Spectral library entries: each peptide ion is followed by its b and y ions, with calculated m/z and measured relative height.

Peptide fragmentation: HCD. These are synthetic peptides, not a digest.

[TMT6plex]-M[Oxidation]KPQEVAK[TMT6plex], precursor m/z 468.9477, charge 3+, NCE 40
224.1601	3	y2++
253.1539	3	b2++
301.6803	4	b3++
376.2757	56	y1
447.3128	100	y2
505.3006	56	b2
546.3813	47	y3
675.4238	38	y4
803.4824	7	y5
900.5352	4	y6

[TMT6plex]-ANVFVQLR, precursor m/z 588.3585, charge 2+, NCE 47
175.1190	72	y1
288.2030	13	y2
301.2073	24	b1
415.2502	70	b2
416.2616	14	y3
514.3187	100	b3
515.3300	26	y4
661.3871	71	b4
662.3984	26	y5
760.4555	15	b5
761.4669	8	y6
875.5098	5	y7
888.5141	4	b6

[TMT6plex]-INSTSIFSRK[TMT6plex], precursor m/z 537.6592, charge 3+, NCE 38
310.2081	5	y3++
343.2543	28	b1
376.2757	79	y1
383.7423	11	y4++
440.2843	5	y5++
457.2972	25	b2
483.8003	9	y6++
534.3242	5	y7++
544.3292	16	b3
577.8402	18	y8++
618.3509	23	b9++
634.8616	100	y9++
645.3769	26	b4
732.4089	96	b5
766.4773	12	y4
845.4930	40	b6
966.5934	11	y6
992.5614	7	b7

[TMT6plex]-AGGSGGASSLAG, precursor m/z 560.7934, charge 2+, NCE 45
147.0764	10	y2
301.2073	15	b1
358.2288	5	b2
415.2502	9	b3
502.2823	23	b4
559.3038	19	b5
616.3252	100	b6
687.3623	32	b7
774.3943	20	b8
861.4264	13	b9

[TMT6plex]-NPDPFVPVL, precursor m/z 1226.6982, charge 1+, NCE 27
328.2231	6	y3
344.2131	19	b1
427.2915	1	y4
441.2659	3	b2
556.2928	100	b3
653.3456	2	b4
671.4127	2	y6
800.4140	15	b5
883.4924	5	y8
899.4824	56	b6
1095.6036	2	b8